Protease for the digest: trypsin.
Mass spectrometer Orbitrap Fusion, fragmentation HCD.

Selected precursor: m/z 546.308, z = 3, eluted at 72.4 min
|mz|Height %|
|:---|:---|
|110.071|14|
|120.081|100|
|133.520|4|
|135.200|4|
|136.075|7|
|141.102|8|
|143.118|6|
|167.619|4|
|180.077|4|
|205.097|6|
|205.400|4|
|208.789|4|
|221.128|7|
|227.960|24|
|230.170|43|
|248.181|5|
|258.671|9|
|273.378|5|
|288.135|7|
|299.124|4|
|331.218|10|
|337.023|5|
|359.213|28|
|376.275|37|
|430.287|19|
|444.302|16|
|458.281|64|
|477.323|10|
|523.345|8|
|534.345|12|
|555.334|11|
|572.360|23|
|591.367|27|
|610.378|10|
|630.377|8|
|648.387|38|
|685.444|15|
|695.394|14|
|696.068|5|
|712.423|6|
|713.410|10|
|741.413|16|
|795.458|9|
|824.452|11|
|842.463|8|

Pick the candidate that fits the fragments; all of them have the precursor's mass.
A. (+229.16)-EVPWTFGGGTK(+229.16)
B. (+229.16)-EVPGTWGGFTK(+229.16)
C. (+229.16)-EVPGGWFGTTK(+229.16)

Best fit: A
Looking at matched b and y ions, we get 11 for A, 6 for B and 5 for C.

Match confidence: high, 99%
Assignments:
376.275 → y1
477.323 → y2
534.345 → y3
591.367 → y4
648.387 → y5
795.458 → y6
359.213 → b1
458.281 → b2
555.334 → b3
741.413 → b4
842.463 → b5
258.671 → y3-H2O²⁺
630.377 → y5-H2O
824.452 → b5-H2O
331.218 → a1
430.287 → a2
205.097 → internal FG
288.135 → internal WT
120.081 → immonium F
230.170 → cleaved tag